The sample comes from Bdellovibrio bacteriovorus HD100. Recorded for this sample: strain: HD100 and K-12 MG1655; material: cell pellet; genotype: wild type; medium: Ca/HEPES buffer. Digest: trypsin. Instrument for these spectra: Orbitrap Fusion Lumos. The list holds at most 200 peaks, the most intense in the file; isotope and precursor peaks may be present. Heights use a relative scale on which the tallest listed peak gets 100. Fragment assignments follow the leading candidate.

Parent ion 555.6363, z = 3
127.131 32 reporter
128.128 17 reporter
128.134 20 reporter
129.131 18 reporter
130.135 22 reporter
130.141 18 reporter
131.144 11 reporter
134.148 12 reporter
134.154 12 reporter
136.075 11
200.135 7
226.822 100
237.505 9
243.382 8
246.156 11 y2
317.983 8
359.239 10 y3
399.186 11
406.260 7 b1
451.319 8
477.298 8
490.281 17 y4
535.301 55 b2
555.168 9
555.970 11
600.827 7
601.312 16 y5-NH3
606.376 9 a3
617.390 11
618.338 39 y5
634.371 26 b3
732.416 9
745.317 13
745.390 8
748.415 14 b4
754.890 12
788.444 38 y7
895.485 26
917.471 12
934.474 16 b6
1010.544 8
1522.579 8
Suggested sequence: (+304.21)-TEVNEGLQMLAR, confident, 99%
Precursor error: -1.0 ppm
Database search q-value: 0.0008
Neutral mass: 1663.887 Da